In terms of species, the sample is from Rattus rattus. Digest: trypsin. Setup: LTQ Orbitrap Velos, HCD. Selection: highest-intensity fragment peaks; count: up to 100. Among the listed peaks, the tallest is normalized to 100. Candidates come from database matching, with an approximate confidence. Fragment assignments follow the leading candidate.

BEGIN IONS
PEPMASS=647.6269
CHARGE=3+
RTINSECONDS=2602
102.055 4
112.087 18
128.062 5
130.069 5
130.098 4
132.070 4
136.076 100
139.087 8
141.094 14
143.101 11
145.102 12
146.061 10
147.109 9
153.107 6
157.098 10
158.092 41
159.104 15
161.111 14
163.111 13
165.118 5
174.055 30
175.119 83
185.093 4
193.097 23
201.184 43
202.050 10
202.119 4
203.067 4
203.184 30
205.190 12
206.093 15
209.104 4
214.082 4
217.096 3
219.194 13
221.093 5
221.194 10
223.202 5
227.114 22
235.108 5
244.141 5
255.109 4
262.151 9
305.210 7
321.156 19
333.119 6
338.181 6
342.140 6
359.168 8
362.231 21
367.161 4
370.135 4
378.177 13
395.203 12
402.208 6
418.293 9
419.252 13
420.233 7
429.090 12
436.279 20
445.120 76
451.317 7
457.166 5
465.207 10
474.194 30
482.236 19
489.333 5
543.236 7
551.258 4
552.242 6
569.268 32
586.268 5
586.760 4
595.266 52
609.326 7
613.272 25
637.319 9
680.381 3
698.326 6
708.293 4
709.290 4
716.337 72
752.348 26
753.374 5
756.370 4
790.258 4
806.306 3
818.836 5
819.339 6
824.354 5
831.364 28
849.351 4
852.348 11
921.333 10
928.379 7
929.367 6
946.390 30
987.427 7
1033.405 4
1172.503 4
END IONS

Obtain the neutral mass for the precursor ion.
Neutral mass: 1939.859 Da; formula: (m/z − 1.00728) × 3.

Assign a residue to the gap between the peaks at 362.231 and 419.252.
Delta = 57.021; match: glycine (G) (residue mass 57.021).

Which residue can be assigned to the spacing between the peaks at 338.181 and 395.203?
For a gap of 57.022, the match is glycine (G), with residue mass 57.021.

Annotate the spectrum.
175.119 = y1; 338.181 = y2; 395.203 = y3; 482.236 = y4; 569.268 = y5; 716.337 = y6; 831.364 = y7; 946.390 = y8; 595.266 = y10++; 362.231 = b1; 419.252 = b2; 637.319 = b3; 752.348 = b4; 613.272 = b8++; 158.092 = y1-NH3; 321.156 = y2-NH3; 378.177 = y3-NH3; 465.207 = y4-NH3; 551.258 = y5-H2O; 552.242 = y5-NH3; 698.326 = y6-H2O; 928.379 = y8-H2O; 929.367 = y8-NH3; 543.236 = y9-NH3++; 1172.503 = y10-NH3; 609.326 = a3; 193.097 = internal GY-CO; 203.067 = internal DS; 217.096 = internal FS-H2O; 221.093 = internal GY; 235.108 = internal FS; 244.141 = internal SR; 359.168 = internal DSR; 474.194 = internal DSRD; 112.087 = imm. R-NH3; 136.076 = imm. Y; 305.210 = whole tag

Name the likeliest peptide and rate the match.
#1 (+304.21)-GGW(+31.99)DSRDDFSSGYR 0.90

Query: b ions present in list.
b1, b2, b3, b4 and b8.